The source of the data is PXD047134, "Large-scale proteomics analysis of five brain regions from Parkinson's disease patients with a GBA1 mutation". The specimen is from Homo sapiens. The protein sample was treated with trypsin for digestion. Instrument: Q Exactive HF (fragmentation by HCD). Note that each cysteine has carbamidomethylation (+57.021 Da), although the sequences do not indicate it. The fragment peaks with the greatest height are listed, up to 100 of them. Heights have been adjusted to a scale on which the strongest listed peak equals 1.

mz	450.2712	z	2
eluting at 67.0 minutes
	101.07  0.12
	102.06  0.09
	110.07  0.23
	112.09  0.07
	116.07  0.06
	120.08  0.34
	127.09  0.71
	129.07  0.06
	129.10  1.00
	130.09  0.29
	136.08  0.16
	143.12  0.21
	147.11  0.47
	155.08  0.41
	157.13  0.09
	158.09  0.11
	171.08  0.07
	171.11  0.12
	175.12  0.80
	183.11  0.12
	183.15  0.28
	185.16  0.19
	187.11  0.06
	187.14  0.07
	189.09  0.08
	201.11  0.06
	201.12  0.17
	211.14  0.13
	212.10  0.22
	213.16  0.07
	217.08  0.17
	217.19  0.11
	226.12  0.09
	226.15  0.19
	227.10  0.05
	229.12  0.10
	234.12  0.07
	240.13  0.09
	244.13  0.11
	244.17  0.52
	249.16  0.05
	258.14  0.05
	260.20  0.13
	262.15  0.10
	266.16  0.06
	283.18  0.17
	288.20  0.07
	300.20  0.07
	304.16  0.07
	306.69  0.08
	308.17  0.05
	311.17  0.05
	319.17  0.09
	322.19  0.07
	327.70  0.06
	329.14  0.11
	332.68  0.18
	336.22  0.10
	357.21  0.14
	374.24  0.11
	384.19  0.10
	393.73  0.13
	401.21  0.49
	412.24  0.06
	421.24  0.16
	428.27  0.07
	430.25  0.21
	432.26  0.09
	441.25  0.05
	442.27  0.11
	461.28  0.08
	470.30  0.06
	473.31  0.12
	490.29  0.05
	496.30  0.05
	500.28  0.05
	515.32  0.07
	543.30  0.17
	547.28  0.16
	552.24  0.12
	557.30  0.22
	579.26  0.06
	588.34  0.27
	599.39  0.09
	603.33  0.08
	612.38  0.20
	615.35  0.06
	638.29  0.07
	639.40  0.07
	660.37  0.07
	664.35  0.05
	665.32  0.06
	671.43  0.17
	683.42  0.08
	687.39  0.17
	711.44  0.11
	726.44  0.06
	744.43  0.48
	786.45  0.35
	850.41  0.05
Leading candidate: LDKIWPK
Estimated confidence: possible
Close rivals: IDKIWPK (possible)
The sequence fits with Ile and with Leu.
Annotated peaks (best match):
y1-H2O 129.10
y2 244.17
y1 147.11
y6 786.45
y1-NH3 130.09
y3 430.25
y2-H2O 226.15
a2 201.12
y5 671.43
b3 357.21
y6++ 393.73
y5++ 336.22
b2 229.12
b4 470.30
y5-NH3++ 327.70
Likely interfering peptide: GPGVDVNLK, charge 2, m/z 449.75; its peaks: b2 155.08, b3 212.10, y2 260.20, b4 311.17, y3 374.24, y4 473.31, y5 588.34, y7 744.43